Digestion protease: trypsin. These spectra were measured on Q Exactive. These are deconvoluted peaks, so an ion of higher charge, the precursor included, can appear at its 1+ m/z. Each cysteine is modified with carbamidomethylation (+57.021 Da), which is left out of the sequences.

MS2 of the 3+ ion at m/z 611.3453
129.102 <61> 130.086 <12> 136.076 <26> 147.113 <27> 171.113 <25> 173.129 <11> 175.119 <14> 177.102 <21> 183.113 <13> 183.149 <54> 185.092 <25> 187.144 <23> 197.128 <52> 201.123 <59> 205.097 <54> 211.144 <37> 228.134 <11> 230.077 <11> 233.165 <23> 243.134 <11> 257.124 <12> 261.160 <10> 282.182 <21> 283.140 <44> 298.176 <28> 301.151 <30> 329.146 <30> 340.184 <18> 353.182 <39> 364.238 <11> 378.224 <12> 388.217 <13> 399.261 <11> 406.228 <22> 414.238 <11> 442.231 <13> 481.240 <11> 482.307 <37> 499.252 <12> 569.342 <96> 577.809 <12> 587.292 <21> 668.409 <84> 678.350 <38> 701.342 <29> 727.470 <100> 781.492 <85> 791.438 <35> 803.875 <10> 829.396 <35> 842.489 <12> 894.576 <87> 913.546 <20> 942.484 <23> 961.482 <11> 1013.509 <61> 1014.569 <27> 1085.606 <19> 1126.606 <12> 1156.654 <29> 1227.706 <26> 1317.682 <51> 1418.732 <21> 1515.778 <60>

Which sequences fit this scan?
FGVTTVAAATADPLEIKK
Posterior probability: 0.99
Alternative assignments: none in contention

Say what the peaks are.
129.10: y1-H2O; 130.09: y1-NH3; 147.11: y1; 177.10: a2; 205.10: b2; 364.24: y6++; 727.47: y6; 842.49: y7; 913.55: y8; 1014.57: y9; 1085.61: y10; 1156.65: y11; 1227.71: y12